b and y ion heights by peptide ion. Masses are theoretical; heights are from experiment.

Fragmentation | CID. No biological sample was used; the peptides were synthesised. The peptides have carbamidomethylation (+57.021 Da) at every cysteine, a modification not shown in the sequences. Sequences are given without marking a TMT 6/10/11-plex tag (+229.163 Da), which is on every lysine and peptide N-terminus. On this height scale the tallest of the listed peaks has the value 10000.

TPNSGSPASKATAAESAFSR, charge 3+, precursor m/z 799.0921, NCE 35
331.218	1000 <b1>
542.314	200 <b3>
567.289	1200 <y5>
629.346	200 <b4>
684.378	600 <y11++>
686.367	200 <b5>
693.393	1000 <b10++>
696.331	300 <y6>
727.894	800 <y12++>
728.912	700 <b11++>
763.412	200 <y13++>
767.368	900 <y7>
773.399	700 <b6>
779.435	700 <b12++>
811.939	1700 <y14++>
814.954	500 <b13++>
838.405	500 <y8>
850.473	600 <b14++>
855.455	400 <y15++>
883.965	600 <y16++>
914.994	1600 <b15++>
927.481	900 <y17++>
939.453	800 <y9>
941.489	300 <b8>
958.510	600 <b16++>
984.503	700 <y18++>
994.028	400 <b17++>
1010.490	800 <y10>
1028.521	100 <b9>
1033.029	10000 <y19++>
1067.563	500 <b18++>
1111.079	1200 <b19++>
1454.780	100 <y12>
1622.870	100 <y14>

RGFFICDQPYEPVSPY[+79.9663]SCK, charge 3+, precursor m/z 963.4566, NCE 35
369.218	200 <b4++>
376.276	1100 <y1>
386.271	200 <b1>
425.760	200 <b5++>
482.214	1400 <y5++>
505.776	300 <b6++>
525.730	900 <y6++>
536.306	400 <y2>
563.289	6499 <b7++>
575.264	200 <y7++>
590.361	200 <b3>
623.338	1700 <y3>
627.319	1500 <b8++>
675.845	600 <b9++>
688.312	300 <y9++>
737.430	300 <b4>
757.377	1500 <b10++>
769.844	500 <y10++>
818.370	1000 <y11++>
821.898	10000 <b11++>
850.514	1100 <b5>
866.368	1000 <y4>
870.424	2000 <b12++>
882.399	1400 <y12++>
919.958	6201 <b13++>
939.913	700 <y13++>
1010.544	300 <b6>
1012.001	200 <b15++>
1019.928	300 <y14++>
1050.453	4800 <y6>
1076.470	200 <y15++>
1125.571	4399 <b7>
1133.516	400 <b16++>
1149.521	400 <y7>
1150.004	400 <y16++>
1177.032	200 <b17++>
1223.539	100 <y17++>
1246.574	3999 <y8>
1252.049	200 <y18++>
1253.630	1500 <b8>
1257.047	200 <b18++>
1350.683	100 <b9>
1513.746	300 <b10>
1538.680	100 <y10>
1635.733	400 <y11>
1642.789	1100 <b11>
1838.910	200 <b13>
1925.942	100 <b14>

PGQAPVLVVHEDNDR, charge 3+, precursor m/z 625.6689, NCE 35
384.244	300 <b2>
393.162	3101 <y6++>
404.189	2000 <y3>
442.696	2000 <y7++>
492.231	800 <y8++>
512.303	1000 <b3>
519.216	1801 <y4>
548.773	1200 <y9++>
583.340	4199 <b4>
614.374	1300 <b10++>
646.833	500 <y11++>
648.258	4800 <y5>
678.896	1600 <b11++>
680.393	200 <b5>
736.409	2500 <b12++>
779.461	6499 <b6>
785.317	10000 <y6>
793.430	600 <b13++>
850.944	4700 <b14++>
884.386	4700 <y7>
892.545	5200 <b7>
983.454	1801 <y8>
991.614	3101 <b8>
1090.682	2900 <b9>
1096.538	600 <y9>
1195.607	100 <y10>

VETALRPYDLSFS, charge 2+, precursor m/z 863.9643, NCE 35
329.239	400 <b1>
450.279	600 <b6++>
458.281	800 <b2>
559.329	400 <b3>
580.337	200 <b8++>
630.366	900 <b4>
637.851	10000 <b9++>
694.393	800 <b10++>
737.909	1600 <b11++>
743.450	900 <b5>
811.443	2600 <b12++>
828.377	300 <y7>
899.551	1000 <b6>
984.479	300 <y8>
1097.563	300 <y9>
1168.600	400 <y10>
1269.647	900 <y11>
1274.694	300 <b9>
1387.778	100 <b10>
1398.690	900 <y12>
1474.810	200 <b11>

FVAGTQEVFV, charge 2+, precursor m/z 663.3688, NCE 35
265.155	4073 <y2>
476.307	741 <b2>
547.344	741 <b3>
705.413	370 <b5>
833.472	370 <b6>
850.430	370 <y8>
962.514	1851 <b7>
1061.583	10000 <b8>

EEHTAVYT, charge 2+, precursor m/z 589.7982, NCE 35
283.129	700 <y2>
363.685	1000 <b4++>
399.203	3899 <b5++>
448.737	10000 <b6++>
488.255	100 <b2>
530.269	5801 <b7++>
625.314	400 <b3>
726.362	300 <b4>
797.399	800 <b5>
896.468	1801 <b6>

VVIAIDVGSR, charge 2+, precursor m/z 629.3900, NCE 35
319.172	100 <y3>
329.239	2400 <b1>
418.241	10000 <y4>
428.307	2400 <b2>
533.268	400 <y5>
541.391	1801 <b3>
612.428	3501 <b4>
646.352	700 <y6>
717.389	1200 <y7>
725.512	1400 <b5>
830.473	1899 <y8>
840.539	9702 <b6>
929.541	3701 <y9>
939.608	700 <b7>
996.629	400 <b8>
1083.661	400 <b9>

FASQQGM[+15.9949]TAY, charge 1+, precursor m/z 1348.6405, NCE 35
377.239	200 <b1>
448.276	1000 <b2>
535.308	1100 <b3>
663.366	3201 <b4>
686.281	100 <y6>
791.425	6099 <b5>
814.340	100 <y7>
848.446	3899 <b6>
901.372	300 <y8>
972.409	300 <y9>
995.482	2900 <b7>
1096.529	4399 <b8>
1167.567	10000 <b9>

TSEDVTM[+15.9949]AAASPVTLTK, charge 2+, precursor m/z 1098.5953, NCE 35
376.276	1500 <y1>
477.323	2500 <y2>
547.292	1000 <b3>
590.407	1500 <y3>
662.319	8501 <b4>
691.455	2500 <y4>
761.388	3000 <b5>
862.436	2000 <b6>
887.576	10000 <y6>
974.608	7002 <y7>
1009.471	2000 <b7>
1045.646	6001 <y8>
1080.508	5000 <b8>
1116.683	3000 <y9>
1151.545	3000 <b9>
1187.720	3000 <y10>
1222.582	3501 <b10>
1309.614	3501 <b11>
1334.755	1000 <y11>
1435.803	2000 <y12>
1505.735	1000 <b13>
1534.871	2500 <y13>
1649.898	500 <y14>

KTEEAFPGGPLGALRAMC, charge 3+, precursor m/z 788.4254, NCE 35
294.218	100 <b1++>
310.089	100 <y2>
344.742	200 <b2++>
409.263	1000 <b3++>
473.784	4500 <b4++>
494.757	1100 <y9++>
509.303	6802 <b5++>
523.268	200 <y10++>
537.227	300 <y4>
582.837	10000 <b6++>
587.428	400 <b1>
600.305	3899 <y12++>
631.363	700 <b7++>
650.311	800 <y5>
659.874	1600 <b8++>
673.839	900 <y13++>
688.476	2900 <b2>
709.358	300 <y14++>
721.348	600 <y6>
736.911	300 <b10++>
773.879	200 <y15++>
778.370	1300 <y7>
793.453	200 <b11++>
817.518	200 <b3>
821.964	500 <b12++>
857.482	700 <b13++>
891.454	500 <y8>
914.024	300 <b14++>
946.561	700 <b4>
988.507	1700 <y9>
992.075	300 <b15++>
1017.598	1700 <b5>
1027.594	300 <b16++>
1045.528	1000 <y10>
1093.114	700 <b17++>
1102.550	1500 <y11>
1164.667	3999 <b6>
1199.602	5400 <y12>
1318.741	100 <b8>
1346.671	300 <y13>
1375.762	300 <b9>
1417.708	200 <y14>

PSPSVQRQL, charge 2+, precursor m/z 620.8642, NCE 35
260.160	100 <y2>
414.255	3101 <b2>
416.262	400 <y3>
491.288	10000 <b7++>
511.308	200 <b3>
544.320	600 <y4>
555.317	2200 <b8++>
598.340	2600 <b4>
643.389	400 <y5>
697.408	3999 <b5>
730.421	400 <y6>
825.467	3401 <b6>
827.473	4900 <y7>
914.505	1300 <y8>
981.568	300 <b7>

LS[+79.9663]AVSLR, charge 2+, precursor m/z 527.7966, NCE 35
175.119	2200 <y1>
288.203	1100 <y2>
343.254	2600 <b1>
375.235	6299 <y3>
474.303	2000 <y4>
510.253	3301 <b2>
545.341	10000 <y5>
581.290	700 <b3>
680.358	5498 <b4>
712.339	3601 <y6>
767.390	300 <b5>
880.474	900 <b6>

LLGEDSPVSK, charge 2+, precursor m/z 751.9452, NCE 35
343.254	5200 <b1>
376.276	1600 <y1>
456.338	4199 <b2>
463.308	4800 <y2>
513.360	1500 <b3>
562.376	700 <y3>
580.822	100 <y9++>
642.402	4700 <b4>
659.429	5801 <y4>
746.461	10000 <y5>
757.429	8599 <b5>
844.461	3999 <b6>
861.488	3101 <y6>
941.514	200 <b7>
990.531	800 <y7>
1040.583	2100 <b8>
1047.552	6099 <y8>
1127.615	800 <b9>
1160.636	4299 <y9>